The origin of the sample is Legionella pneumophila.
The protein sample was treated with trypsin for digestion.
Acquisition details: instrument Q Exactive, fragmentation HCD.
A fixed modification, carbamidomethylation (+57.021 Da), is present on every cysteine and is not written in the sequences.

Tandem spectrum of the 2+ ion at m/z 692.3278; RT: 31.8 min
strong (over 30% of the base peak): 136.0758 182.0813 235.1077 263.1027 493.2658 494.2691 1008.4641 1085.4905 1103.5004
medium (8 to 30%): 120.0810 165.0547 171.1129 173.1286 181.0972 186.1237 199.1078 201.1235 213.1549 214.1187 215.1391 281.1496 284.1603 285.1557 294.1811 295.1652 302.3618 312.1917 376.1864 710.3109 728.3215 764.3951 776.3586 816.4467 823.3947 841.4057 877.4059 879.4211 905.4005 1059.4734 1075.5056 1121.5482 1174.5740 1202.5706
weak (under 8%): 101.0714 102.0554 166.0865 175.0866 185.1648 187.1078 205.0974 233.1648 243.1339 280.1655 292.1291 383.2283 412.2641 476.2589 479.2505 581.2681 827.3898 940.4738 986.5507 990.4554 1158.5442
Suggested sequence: DFIEDREPTVY - 0.99
Elemental formula: C62H90N14O22
Precursor mass error: +4.1 ppm
Intensity explained: 63%
Cleavages seen: 8 of 10
Termini: one end was not made by the enzyme
Order taken from the database: D1-F2, P8-T9
Fragment ions: 182.0813 [y1+ +Y]; 281.1496 [y2+ +V]; 479.2505 [y4+ +PT]; 764.3951 [y6+ +RE]; 879.4211 [y7+ +D]; 1008.4641 [y8+ +E]; 1121.5482 [y9+ +I]; 263.1027 [b2+ +DF]; 376.1864 [b3+ +I]; 776.3586 [b6+ +EDR]; 905.4005 [b7+ +E]; 1103.5004 [b9+ +PT]; 1202.5706 [b10+ +V]; 990.4554 [y8-H2O+]; 1085.4905 [b9-H2O+]; 235.1077 [a2+]; 877.4059 [a7+]; 1075.5056 [a9+]; 1174.5740 [a10+]; 171.1129 [internal PT-CO]; 173.1286 [internal TV-CO]; 181.0972 [internal PT-H2O]; 199.1078 [internal PT]; 201.1235 [internal TV]; 215.1391 [internal IE-CO]; 243.1339 [internal IE]; 102.0554 [Imm-E]; 120.0810 [Imm-F]; 136.0758 [Imm-Y]